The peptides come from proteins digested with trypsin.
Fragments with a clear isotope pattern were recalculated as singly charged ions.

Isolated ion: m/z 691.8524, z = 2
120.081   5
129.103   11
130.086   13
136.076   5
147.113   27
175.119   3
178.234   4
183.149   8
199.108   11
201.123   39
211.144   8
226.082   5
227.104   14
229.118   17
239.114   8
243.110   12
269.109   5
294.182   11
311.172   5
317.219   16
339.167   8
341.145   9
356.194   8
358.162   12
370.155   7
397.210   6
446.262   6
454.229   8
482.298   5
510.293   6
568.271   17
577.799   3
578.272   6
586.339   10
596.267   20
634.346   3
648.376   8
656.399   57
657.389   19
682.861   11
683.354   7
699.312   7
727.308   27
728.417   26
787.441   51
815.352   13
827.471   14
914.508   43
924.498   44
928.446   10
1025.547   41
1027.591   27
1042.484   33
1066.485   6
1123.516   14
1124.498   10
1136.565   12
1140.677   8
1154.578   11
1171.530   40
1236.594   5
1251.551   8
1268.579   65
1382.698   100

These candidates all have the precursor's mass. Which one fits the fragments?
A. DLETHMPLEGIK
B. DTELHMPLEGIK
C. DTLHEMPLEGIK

Best fit: A
b and y ions with a match: 17 for A, 12 for B and 11 for C.

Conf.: secure
Fragment assignments:
- y1-H2O, 129.103
- y1-NH3, 130.086
- y1, 147.113
- a2, 201.123
- b2, 229.118
- y3, 317.219
- b3, 358.162
- THM internal, 370.155
- PLEG internal, 397.210
- y4, 446.262
- PLEGI internal, 510.293
- a5, 568.271
- y10²⁺, 577.799
- b5, 596.267
- y11²⁺, 634.346
- y6, 656.399
- a6, 699.312
- b6, 727.308
- y7, 787.441
- y8, 924.498
- y9, 1025.547
- b9, 1066.485
- b10, 1123.516
- y10-H2O, 1136.565
- y10, 1154.578
- b11, 1236.594
- precursor, 1382.698